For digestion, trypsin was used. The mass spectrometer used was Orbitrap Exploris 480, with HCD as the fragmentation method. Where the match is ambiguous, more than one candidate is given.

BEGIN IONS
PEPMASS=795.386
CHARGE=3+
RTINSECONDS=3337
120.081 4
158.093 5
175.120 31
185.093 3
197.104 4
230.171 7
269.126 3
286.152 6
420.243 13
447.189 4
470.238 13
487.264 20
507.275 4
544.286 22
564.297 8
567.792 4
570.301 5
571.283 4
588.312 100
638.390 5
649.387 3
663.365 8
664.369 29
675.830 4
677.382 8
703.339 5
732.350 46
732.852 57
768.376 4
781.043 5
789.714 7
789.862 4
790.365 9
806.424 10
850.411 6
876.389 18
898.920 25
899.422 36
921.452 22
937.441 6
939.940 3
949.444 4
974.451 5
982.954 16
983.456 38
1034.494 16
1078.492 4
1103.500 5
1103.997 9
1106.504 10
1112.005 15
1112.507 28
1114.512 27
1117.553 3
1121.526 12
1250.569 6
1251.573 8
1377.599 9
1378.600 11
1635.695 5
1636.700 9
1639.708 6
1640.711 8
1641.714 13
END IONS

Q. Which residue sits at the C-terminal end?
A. R, that is, arginine.

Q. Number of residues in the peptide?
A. Residue count: 19.

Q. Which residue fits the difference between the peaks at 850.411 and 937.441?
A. Gap: 87.030 | Match: serine (S) | Residue mass: 87.032

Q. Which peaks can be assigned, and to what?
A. y1+ (175.120), y4+ (487.264), y5+ (588.312), y6+ (703.339), y7+ (850.411), y8+ (937.441), y9+ (1034.494), y10+ (1121.526), y11+ (1250.569), y13++ (732.350), y14++ (789.862), y18++ (982.954), b1+ (420.243), b2+ (507.275), b3+ (564.297), b4+ (677.382), b5+ (806.424), b6+ (921.452), b8++ (567.792), b10++ (675.830), b14++ (898.920), b15++ (949.444), y1-NH3+ (158.093), y2-NH3+ (286.152), y4-NH3+ (470.238), y5-H2O+ (570.301), y5-NH3+ (571.283), b8-NH3+ (1117.553), a4+ (649.387), prec-NH3+++ (789.714), internal SP (185.093), internal PSFD (447.189), Imm-F (120.081), y13++ isotope (732.852), b14++ isotope (899.422), y11+ isotope (1251.573)

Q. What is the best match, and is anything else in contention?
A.
- [TMTpro]-DSGLEDGRESPSFDTPSQR | near certain

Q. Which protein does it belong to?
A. Sodium-driven chloride bicarbonate exchanger (Slc4a10, Q5DTL9), residues 80 to 98.

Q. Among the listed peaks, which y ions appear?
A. y1, y4, y5, y6, y7, y8, y9, y10, y11, y13, y14 and y18.

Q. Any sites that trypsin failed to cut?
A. 1 in total, after R8.

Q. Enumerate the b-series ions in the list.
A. b1, b2, b3, b4, b5, b6, b8, b10, b14 and b15.